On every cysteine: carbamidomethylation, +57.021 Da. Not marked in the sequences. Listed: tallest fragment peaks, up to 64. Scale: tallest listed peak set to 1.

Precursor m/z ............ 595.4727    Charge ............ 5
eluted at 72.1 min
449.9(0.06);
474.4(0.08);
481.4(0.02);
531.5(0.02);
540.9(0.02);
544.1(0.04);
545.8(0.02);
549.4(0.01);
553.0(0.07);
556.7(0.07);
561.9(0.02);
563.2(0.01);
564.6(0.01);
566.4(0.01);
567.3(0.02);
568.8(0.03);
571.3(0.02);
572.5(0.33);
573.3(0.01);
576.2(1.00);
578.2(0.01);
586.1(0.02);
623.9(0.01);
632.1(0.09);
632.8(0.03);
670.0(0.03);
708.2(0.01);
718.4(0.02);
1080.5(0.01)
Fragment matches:
- y15 3+, 544.1
- b9 2+, 540.9
- y11-H3PO4 2+, 572.5
- y17 3+ or y5-NH3, 632.1
- precursor-H3PO4 5+, 576.2
Putative peptide: EVHDELEDLPS(+79.97)PPPPLSPPPTTS(+79.97)PHK (about even, 40%); EVHDELEDLPS(+79.97)PPPPLS(+79.97)PPPTTSPHK (less likely, 35%); EVHDELEDLPS(+79.97)PPPPLSPPPT(+79.97)TSPHK (less likely, 5%)
These differ only in where the modification sits.

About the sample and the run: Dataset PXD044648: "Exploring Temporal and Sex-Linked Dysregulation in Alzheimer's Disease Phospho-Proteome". Biological source: Mus musculus. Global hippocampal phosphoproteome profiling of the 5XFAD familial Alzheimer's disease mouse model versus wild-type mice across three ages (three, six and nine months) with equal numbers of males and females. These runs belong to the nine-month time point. Recorded for this sample: material: hippocampus; time: 9 months of age; extract: TiO2-enriched phosphopeptides. Digestion: trypsin. The spectra come from LTQ Orbitrap Elite, and fragmentation was by CID. The fragment scans are low resolution (about ±0.5 m/z).